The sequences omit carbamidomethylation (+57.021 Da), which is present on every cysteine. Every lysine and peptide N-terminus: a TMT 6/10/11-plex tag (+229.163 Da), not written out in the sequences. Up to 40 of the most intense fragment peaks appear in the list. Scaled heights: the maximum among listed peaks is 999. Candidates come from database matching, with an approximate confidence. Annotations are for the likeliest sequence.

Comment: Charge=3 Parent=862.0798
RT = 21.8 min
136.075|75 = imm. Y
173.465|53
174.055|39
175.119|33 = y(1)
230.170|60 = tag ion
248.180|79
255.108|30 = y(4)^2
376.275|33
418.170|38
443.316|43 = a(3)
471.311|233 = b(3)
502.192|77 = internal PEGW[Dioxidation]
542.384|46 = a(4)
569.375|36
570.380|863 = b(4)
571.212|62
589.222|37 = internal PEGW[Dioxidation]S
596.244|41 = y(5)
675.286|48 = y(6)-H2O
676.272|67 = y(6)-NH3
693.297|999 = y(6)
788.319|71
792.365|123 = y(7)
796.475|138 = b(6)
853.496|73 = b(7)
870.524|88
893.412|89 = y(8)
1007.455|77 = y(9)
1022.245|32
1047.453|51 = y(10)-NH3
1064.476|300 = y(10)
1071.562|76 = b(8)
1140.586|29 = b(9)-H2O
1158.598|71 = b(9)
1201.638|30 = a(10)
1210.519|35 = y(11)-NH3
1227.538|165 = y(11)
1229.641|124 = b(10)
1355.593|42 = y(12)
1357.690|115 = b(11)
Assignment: AGIVPEGW[Dioxidation]SAQYGNTVPSSCSR
Conf.: fairly high, 90%
Modifications: dioxidation on W8 | Backbone bonds with an ion: 16 of 21 | Stretches of unproven order: A1-I3, P5-E6, S19-S21

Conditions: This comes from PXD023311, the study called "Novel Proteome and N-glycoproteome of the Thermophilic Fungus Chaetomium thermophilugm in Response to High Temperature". Sample species: Thermochaetoides thermophila. The sample: strain: CGMCC 3.17990; material: mycelium; medium: CCM medium; time: 3 days growth; temperature: 30, 50 and 55 °C mixed in one TMT set; fraction: 13. Proteolysis was carried out with trypsin. The instrument in this experiment was Q Exactive Plus; ions were fragmented by HCD.